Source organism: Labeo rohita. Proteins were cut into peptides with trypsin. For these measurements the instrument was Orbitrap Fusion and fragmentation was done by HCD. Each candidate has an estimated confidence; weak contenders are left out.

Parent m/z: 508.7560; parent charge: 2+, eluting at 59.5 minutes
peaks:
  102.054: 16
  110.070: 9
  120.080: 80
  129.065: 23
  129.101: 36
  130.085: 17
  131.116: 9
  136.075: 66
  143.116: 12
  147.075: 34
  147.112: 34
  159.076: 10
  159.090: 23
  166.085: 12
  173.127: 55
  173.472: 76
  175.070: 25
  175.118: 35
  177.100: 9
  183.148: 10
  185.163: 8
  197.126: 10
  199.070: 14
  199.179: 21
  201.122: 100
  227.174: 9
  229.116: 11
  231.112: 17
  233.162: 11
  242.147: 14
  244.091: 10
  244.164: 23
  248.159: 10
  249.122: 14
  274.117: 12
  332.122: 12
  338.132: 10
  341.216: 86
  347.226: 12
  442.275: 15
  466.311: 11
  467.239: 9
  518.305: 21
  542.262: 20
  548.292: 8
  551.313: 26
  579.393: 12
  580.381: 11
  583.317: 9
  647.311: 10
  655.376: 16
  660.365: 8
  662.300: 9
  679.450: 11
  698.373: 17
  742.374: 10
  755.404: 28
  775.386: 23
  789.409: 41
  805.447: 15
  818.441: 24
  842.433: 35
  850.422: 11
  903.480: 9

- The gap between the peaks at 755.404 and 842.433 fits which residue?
  Subtraction gives 87.029, which matches the residue mass of serine (S) (87.032).

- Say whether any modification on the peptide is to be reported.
  Negative.

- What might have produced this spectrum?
  SSSGFGFSLK - 99%

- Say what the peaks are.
  immonium F at 120.080, y1-H2O at 129.101, y8 at 842.433, a2 at 147.075, y1 at 147.112, y7 at 755.404, y5 at 551.313, b2 at 175.070, y1-NH3 at 130.085, y3 at 347.226, b3-H2O at 244.091

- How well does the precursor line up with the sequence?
  The calculated m/z is 508.7560, so the error is 0.0 ppm.

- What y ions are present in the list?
  y1, y3, y5, y7 and y8.

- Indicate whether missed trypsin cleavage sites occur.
  It has none.